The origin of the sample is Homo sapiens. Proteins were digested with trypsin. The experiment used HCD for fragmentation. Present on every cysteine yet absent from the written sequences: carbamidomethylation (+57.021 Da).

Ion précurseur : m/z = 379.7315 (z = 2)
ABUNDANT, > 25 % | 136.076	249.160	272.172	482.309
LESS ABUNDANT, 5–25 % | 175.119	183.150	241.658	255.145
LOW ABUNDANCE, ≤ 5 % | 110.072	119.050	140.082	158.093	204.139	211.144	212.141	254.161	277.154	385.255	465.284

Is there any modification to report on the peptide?
No modification to report.

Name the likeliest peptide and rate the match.
YIPIPR (95%)

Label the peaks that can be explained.
y(1) at 175.12 | y(2) at 272.17 | y(3) at 385.26 | y(4) at 482.31 | y(4)^2 at 241.66 | b(2) at 277.15 | y(1)-NH3 at 158.09 | y(2)-H2O at 254.16 | y(2)-NH3 at 255.15 | y(4)-NH3 at 465.28 | a(2) at 249.16 | internal IP-CO at 183.15 | internal IP at 211.14 | Y immonium at 136.08

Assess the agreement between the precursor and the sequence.
Compared with the calculated m/z (379.7316), the error amounts to -0.3 ppm.

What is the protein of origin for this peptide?
von Willebrand factor A domain-containing protein 8 (VWA8, A3KMH1), residues 1465 to 1470; the same sequence is also encoded elsewhere (other genes: 1).

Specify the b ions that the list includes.
b2.